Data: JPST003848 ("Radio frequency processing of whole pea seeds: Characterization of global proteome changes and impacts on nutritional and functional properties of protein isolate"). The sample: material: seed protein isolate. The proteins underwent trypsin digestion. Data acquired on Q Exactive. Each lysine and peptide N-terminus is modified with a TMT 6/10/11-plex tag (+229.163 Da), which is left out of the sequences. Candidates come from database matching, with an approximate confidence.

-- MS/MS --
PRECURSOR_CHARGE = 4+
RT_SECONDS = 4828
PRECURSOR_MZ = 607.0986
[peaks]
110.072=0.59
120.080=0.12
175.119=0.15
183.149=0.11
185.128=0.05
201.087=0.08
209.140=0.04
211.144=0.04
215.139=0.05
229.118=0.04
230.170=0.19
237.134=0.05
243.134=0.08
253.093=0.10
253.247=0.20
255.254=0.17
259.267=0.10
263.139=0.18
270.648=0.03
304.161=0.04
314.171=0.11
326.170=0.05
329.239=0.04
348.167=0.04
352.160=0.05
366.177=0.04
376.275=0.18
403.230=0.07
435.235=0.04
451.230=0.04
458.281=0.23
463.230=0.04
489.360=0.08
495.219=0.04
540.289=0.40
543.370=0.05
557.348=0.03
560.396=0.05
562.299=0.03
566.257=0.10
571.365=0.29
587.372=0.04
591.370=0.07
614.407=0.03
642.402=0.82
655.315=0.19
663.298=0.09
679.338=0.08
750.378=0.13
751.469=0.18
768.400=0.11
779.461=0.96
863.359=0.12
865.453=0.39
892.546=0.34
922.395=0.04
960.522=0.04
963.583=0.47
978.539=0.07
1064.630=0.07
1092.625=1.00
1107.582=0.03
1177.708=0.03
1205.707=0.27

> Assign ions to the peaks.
{"y1": 175.119, "y2": 304.161, "y3": 403.230, "y4": 540.289, "y4++": 270.648, "y5": 655.315, "y6": 768.400, "y7": 865.453, "y8": 978.539, "y9": 1107.582, "b1": 329.239, "b2": 458.281, "b3": 571.365, "b4": 642.402, "b5": 779.461, "b6": 892.546, "b7": 963.583, "b8": 1092.625, "b9": 1205.707, "y8-H2O": 960.522, "a3": 543.370, "a4": 614.407, "a5": 751.469, "a8": 1064.630, "a9": 1177.708, "internal LP-CO": 183.149, "internal IA": 185.128, "internal AE": 201.087, "internal HV-CO": 209.140, "internal LP": 211.144, "internal EI-CO": 215.139, "internal ID": 229.118, "internal HV": 237.134, "internal EI": 243.134, "internal DH": 253.093, "internal EIA": 314.171, "internal PID": 326.170, "internal DHV": 352.160, "internal IDH": 366.177, "internal EIAH": 451.230, "internal PIDH": 463.230, "internal PIDHV": 562.299, "imm(H)": 110.072, "intact tag": 230.170}

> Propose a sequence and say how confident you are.
VEIAHIAELIELPIDHVER 99%

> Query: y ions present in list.
y1, y2, y3, y4, y5, y6, y7, y8 and y9.

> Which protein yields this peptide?
26S proteasome regulatory subunit rpn6 (KIW84_060937, A0A9D4W111, Pisum sativum), residues 391 to 409 (other genes whose proteins hold it: 1).